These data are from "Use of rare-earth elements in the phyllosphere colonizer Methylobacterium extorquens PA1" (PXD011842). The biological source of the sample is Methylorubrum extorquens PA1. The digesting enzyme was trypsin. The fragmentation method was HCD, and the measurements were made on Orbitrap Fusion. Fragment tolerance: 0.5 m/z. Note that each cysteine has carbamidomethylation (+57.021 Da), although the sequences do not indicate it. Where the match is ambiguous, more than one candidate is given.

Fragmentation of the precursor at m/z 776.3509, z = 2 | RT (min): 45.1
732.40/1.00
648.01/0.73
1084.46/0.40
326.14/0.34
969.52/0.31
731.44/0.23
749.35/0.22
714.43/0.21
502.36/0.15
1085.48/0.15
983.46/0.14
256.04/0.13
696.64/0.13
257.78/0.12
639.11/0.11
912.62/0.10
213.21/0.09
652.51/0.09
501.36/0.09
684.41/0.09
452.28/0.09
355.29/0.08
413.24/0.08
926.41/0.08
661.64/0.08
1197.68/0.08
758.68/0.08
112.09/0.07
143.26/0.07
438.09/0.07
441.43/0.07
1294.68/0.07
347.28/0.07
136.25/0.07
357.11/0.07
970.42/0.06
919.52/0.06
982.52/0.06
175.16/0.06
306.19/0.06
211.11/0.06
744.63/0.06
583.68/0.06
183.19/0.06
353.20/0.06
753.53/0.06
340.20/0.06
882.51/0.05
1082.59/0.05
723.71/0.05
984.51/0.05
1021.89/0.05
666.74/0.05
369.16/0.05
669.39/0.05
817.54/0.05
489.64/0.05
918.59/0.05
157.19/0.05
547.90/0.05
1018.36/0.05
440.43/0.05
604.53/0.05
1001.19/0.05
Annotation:
175.16  y1 +R
347.28  y3 +AT
749.35  y7
912.62  y8 +Y
969.52  y9 +G
1084.46  y10 +D
1197.68  y11 +L
1294.68  y12 +P
648.01  y12²⁺
143.26  b2 +AA
355.29  b4 +DP
157.19  y1-H2O
731.44  y7-H2O
696.64  y13-H2O²⁺
440.43  a5
919.52  a10
136.25  immonium Y
970.42  y9 iso1
1085.48  y10 iso1
Proposed peptides: {"AADPLDGYGSEEATR": "very strong, 99%"}
Elemental formula: C64H98N18O27
Bond coverage: 9 of 14
Precursor neutral mass: 1550.687 Da